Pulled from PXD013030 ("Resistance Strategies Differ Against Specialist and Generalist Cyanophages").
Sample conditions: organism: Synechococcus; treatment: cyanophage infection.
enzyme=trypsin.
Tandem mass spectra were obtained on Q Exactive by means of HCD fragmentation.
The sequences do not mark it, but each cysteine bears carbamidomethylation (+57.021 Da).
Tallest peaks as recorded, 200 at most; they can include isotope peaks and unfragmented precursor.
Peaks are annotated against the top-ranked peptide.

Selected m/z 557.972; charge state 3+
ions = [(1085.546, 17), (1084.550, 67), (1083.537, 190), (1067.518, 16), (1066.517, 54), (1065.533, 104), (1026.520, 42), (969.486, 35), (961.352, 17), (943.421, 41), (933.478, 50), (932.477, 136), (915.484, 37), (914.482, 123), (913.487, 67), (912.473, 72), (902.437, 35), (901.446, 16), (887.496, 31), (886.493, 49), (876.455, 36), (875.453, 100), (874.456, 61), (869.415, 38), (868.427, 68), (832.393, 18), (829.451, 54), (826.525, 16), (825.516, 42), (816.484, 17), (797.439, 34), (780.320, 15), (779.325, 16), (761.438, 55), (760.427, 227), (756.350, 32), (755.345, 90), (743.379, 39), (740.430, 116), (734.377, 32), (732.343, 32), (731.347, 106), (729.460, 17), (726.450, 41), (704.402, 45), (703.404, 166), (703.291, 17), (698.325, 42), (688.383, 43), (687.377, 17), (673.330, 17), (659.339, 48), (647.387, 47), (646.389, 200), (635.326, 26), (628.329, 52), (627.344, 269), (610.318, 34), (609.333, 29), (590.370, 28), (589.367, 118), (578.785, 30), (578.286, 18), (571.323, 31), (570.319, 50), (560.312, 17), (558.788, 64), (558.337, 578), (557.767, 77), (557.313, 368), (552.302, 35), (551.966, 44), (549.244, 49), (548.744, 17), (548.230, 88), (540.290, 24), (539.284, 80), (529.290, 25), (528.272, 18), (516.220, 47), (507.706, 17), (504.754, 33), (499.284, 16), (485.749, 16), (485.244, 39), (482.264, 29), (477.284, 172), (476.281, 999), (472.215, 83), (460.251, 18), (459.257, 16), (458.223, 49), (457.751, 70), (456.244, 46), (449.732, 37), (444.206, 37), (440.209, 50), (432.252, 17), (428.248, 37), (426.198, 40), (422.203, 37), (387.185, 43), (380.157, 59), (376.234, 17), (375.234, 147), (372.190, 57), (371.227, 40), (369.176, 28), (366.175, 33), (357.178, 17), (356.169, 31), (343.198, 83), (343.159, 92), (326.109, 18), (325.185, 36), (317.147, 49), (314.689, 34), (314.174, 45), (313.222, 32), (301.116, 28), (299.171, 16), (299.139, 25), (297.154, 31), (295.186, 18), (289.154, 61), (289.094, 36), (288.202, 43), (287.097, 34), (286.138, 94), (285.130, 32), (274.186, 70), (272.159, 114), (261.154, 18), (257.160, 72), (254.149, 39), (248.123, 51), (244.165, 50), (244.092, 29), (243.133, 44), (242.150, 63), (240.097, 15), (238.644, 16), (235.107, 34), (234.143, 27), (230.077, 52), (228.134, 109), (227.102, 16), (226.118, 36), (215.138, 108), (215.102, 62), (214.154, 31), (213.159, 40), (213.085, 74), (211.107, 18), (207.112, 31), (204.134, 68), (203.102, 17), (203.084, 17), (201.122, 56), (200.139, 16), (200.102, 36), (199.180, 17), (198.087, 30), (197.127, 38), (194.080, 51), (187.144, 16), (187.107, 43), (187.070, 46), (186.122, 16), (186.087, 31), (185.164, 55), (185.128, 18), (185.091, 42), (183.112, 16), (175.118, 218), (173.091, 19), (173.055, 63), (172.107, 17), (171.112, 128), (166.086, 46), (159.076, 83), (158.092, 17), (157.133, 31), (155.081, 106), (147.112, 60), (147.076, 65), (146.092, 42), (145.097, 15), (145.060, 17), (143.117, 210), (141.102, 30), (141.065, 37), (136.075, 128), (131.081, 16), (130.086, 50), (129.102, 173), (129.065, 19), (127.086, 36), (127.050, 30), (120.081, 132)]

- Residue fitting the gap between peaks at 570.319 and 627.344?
  That is a gap of 57.025, so it matches glycine (G) (residue mass 57.021).

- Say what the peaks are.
  y1 +R 175.118
y2 +V 274.186
y3 +T 375.234
y4 +T 476.281
y4^2+ 238.644
y5 +I 589.367
y5^2+ 295.186
y6 +G 646.389
y7 +G 703.404
y8 +G 760.427
y9 +D 875.453
y10 +G 932.477
b3 +KLE 371.227
b4 +Q 499.284
b5 +A 570.319
b6 +G 627.344
b6^2+ 314.174
b7 +L 740.430
b8 +G 797.439
b9 +D 912.473
b10 +G 969.486
b10^2+ 485.244
b11 +G 1026.520
b12 +G 1083.537
y1-17 158.092
y2-17 257.160
y4-17 459.257
y6-18^2+ 314.689
y7-18^2+ 343.198
y10-17^2+ 458.223
b4-17 482.264
b6-18 609.333
b6-17 610.318
b11-18^2+ 504.754
b12-18 1065.533
b12-17 1066.517
prec-18^3+ 551.966
internal AG 129.065
internal GL-28 143.117
internal GD-28 145.060
internal GL 171.112
internal QA-28 172.107
internal GD 173.055
internal TV-18 183.112
internal TT-18 185.091
internal IT-28 187.144
internal IT-18 197.127
internal QA 200.102
internal TV 201.122
internal TT 203.102
internal IT 215.138
internal GLG 228.134
internal GDG 230.077
internal AGL 242.150
internal LE 243.133
internal GIT-18 254.149
internal GIT 272.159
internal LGD 286.138
internal GDGG 287.097
internal AGLG 299.171
internal GLGD 343.159
y3 isotope 376.234
y4 isotope 477.284
b10^2+ isotope 485.749
prec-18^3+ isotope 552.302
b5 isotope 571.323
y5 isotope 590.370
y6 isotope 647.387
y7 isotope 704.402
y9 isotope 876.455
y10 isotope 933.478
b12-17 isotope 1067.518

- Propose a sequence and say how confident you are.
  KLEQAGLGDGGGITTVR
Confidence: 99%

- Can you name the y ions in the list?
  y1, y2, y3, y4, y5, y6, y7, y8, y9 and y10.

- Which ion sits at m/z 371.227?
  The peak at m/z 371.227 is the ion b3, which here means the first 3 residues (KLE), charge 1+.